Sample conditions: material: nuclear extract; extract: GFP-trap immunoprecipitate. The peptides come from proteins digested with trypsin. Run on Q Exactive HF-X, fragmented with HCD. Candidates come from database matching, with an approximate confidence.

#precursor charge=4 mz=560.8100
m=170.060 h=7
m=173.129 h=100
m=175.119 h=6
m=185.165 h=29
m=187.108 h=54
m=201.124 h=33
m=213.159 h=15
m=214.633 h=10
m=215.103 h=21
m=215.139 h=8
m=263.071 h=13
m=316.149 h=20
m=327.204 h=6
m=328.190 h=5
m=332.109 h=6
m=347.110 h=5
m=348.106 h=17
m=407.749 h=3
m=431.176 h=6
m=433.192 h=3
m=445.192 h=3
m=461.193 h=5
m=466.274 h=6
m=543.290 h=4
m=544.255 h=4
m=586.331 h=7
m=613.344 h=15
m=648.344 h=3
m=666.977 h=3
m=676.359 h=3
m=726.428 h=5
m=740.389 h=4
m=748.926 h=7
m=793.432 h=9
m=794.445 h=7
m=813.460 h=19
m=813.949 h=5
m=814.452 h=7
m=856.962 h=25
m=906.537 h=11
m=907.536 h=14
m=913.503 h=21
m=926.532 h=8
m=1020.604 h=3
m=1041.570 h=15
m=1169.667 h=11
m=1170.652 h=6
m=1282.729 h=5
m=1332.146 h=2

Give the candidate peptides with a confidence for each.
{"SLDVLSEDVLKDLSIFYRK": 0.99}

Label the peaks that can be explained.
* 466.274 = y3
* 613.344 = y4
* 726.428 = y5
* 813.460 = y6
* 1041.570 = y8
* 1169.667 = y9
* 748.926 = y12^2
* 856.962 = y14^2
* 913.503 = y15^2
* 201.124 = b2
* 316.149 = b3
* 173.129 = a2
* 185.165 = int(VL-28)
* 187.108 = int(DV-28)
* 213.159 = int(VL)
* 215.103 = int(DV)
* 332.109 = int(SED)
* 431.176 = int(SEDV)
* 445.192 = int(LSED)

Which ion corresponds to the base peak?
m/z 173.129 corresponds to a2, i.e. the first 2 residues (SL), charge 1+, minus CO.

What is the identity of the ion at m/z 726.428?
Peak m/z 726.428 -> y5: the last 5 residues (IFYRK), charge 1+.